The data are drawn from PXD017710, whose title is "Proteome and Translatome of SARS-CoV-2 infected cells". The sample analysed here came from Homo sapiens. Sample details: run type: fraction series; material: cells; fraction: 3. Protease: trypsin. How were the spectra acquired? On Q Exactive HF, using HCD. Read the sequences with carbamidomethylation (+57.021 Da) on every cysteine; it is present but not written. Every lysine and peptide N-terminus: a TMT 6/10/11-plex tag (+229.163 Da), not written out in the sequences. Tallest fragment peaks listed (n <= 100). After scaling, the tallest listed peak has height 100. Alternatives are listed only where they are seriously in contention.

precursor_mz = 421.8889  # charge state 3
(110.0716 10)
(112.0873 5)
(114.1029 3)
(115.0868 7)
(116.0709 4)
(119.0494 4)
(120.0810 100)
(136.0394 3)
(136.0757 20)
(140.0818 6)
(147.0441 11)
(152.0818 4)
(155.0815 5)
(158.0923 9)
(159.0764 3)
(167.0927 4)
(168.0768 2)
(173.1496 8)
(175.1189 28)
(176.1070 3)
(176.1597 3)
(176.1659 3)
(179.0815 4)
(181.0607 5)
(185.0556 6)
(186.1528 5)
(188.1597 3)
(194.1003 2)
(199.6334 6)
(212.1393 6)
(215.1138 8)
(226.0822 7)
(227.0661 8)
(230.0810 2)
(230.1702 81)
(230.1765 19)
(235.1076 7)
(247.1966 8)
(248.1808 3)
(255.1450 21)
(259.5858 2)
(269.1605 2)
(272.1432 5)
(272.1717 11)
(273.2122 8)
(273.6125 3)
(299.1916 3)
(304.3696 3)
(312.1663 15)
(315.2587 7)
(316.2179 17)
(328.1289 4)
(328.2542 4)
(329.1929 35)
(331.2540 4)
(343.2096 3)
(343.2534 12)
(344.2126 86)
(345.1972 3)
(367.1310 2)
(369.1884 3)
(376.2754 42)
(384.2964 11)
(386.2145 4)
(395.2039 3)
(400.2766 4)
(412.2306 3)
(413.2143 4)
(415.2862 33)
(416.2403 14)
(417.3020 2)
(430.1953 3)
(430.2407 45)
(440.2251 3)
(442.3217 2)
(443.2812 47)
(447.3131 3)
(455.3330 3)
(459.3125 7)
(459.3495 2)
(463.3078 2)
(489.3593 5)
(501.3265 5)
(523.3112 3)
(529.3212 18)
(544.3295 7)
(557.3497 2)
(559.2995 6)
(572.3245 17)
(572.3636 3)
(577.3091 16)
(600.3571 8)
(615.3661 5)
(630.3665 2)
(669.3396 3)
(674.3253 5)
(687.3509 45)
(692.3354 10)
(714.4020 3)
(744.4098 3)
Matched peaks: 175.1189 y1, 272.1717 y2, 329.1929 y3, 430.2407 y4, 577.3091 y5, 692.3354 y6, 344.2126 b1, 443.2812 b2, 572.3245 b3, 687.3509 b4, 158.0923 y1-NH3, 255.1450 y2-NH3, 312.1663 y3-NH3, 412.2306 y4-H2O, 413.2143 y4-NH3, 559.2995 y5-H2O, 674.3253 y6-H2O, 669.3396 b4-H2O, 316.2179 a1, 415.2862 a2, 544.3295 a3, 155.0815 int GP, 159.0764 int TG, 112.0873 Imm-R-NH3, 120.0810 Imm-F, 230.1702 whole tag
Top hit: NVEDFTGPR
Match probability: 99%
Formula: C52[13C]4H87N14[15N]O18; Precursor error: -0.7 ppm; Backbone bonds with an ion: 8 of 8; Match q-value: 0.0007; Protein: Signal peptidase complex subunit 3 (SPCS3, P61009); Position in protein: 50-58; Observed mass: 1262.645 Da